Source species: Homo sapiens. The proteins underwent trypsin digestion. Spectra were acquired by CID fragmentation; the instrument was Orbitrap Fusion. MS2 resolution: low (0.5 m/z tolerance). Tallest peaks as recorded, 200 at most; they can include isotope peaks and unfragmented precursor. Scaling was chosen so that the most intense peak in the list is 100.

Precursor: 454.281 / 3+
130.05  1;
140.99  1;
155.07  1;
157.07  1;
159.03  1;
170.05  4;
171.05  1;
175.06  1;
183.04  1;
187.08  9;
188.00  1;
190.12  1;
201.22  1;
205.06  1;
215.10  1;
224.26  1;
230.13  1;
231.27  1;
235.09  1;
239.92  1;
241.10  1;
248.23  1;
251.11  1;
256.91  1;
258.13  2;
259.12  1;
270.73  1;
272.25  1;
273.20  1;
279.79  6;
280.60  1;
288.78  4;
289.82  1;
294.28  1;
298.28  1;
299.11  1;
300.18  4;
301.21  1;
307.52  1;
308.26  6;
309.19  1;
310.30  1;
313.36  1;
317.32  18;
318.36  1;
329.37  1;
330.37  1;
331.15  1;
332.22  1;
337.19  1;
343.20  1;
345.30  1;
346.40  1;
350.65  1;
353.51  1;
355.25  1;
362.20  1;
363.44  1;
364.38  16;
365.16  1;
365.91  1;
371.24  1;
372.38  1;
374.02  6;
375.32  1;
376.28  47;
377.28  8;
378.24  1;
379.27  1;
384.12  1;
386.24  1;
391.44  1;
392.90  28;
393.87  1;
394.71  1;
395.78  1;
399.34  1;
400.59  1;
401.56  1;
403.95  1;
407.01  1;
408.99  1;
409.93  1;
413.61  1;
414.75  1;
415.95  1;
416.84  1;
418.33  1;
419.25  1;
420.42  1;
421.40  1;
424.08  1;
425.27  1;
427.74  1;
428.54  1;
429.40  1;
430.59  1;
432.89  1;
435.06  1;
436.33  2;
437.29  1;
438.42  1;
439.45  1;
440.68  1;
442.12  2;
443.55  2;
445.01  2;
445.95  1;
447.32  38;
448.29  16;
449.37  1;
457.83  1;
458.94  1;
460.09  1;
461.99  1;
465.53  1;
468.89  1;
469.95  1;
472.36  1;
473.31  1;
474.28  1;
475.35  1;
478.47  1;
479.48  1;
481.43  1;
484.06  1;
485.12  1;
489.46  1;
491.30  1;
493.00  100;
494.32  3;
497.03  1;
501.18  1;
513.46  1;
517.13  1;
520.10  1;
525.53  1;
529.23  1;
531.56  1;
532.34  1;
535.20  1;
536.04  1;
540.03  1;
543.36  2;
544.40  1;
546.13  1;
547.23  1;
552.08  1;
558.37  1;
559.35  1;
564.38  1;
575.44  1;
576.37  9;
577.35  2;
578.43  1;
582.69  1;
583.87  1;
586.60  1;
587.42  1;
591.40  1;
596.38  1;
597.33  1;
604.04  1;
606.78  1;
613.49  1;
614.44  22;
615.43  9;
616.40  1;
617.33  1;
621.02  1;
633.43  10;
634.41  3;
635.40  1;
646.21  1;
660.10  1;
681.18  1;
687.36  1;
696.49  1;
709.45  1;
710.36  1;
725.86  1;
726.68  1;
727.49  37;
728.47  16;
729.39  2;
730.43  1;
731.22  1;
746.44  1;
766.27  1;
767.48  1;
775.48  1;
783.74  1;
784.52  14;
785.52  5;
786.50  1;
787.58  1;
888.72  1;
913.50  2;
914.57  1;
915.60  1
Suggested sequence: [+229.1629]-LEAALGEAK[+229.1629] via the M+1 peak (90%)
Modifications: a TMT 6/10/11-plex tag on the N-terminus and a TMT 6/10/11-plex tag on K9 | Bonds covered: 6 of 8 | Order taken from the database: L1-A3
Annotated peaks: 288.78 y3(2+), 317.32 y4(2+), 364.38 b5(2+), 374.02 y5(2+), 376.28 y1, 377.28 y1 iso1, 392.90 b6(2+), 447.32 y2, 493.00 b8(2+), 543.36 b3, 544.40 b3 iso1, 576.37 y3, 577.35 y3 iso1, 614.44 b4, 615.43 b4 iso1, 633.43 y4, 634.41 y4 iso1, 727.49 b5, 728.47 b5 iso1, 784.52 b6, 785.52 b6 iso1, 913.50 b7, 914.57 b7 iso1